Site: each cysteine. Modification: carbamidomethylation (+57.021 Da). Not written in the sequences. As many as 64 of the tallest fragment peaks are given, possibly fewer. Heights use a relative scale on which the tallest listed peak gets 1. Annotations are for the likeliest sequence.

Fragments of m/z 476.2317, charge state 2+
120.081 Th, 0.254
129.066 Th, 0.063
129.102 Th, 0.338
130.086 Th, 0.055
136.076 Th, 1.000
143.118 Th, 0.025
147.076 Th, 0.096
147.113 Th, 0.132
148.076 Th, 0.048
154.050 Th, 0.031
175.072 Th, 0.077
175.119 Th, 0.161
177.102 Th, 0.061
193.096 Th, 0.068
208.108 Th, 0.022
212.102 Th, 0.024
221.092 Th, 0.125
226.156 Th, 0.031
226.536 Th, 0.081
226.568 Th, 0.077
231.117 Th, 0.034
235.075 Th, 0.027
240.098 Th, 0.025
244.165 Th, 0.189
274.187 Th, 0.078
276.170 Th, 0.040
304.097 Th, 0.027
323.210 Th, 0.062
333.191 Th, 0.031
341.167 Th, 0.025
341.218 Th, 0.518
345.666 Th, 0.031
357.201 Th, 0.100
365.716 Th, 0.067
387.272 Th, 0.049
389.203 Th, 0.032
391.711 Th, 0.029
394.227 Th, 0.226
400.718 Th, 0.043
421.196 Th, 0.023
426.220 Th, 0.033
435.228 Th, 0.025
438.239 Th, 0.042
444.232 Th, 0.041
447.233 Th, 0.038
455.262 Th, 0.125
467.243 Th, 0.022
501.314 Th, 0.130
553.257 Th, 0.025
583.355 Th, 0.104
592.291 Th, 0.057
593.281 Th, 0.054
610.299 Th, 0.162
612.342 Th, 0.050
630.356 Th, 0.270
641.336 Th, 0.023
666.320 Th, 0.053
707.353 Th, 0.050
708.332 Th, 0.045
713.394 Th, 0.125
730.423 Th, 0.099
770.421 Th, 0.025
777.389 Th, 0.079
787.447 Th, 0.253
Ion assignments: 175.119: y1 +R, 274.187: y2 +V, 387.272: y3 +L, 501.314: y4 +N, 630.356: y5 +E, 777.389: y6 +M(ox), 389.203: y6++, 175.072: b2 +SS, 612.342: y5-H2O, 713.394: y6-CH4SO, 357.201: y6-CH4SO++, 304.097: b3-H2O, 147.076: a2, 444.232: p-CH4SO++
Peptide matches:
1. SSM(ox)ENLVR: almost certain
PTMs: oxidation on M3; Share of listed intensity explained: 21%; Backbone bonds with an ion: 6 of 7; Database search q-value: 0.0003; Species: Fervidobacterium pennivorans; Precursor neutral mass: 950.449 Da; Order not fixed by the main ion series: none
Apparently also in the isolation window: YGFKNPPK [z=2] - 147.113: y1, 221.092: b2, 244.165: y2, 341.218: y3, 455.262: y4, 583.355: y5, 610.299: b5, 707.353: b6, 730.423: y6, 787.447: y7

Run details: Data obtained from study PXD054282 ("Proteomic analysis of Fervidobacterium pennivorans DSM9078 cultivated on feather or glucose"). The sample derives from Fervidobacterium pennivorans DSM 9078. Sample conditions: strain: DSM 9078; genome: CP003260. Digested with trypsin. Measured on Orbitrap Exploris 480.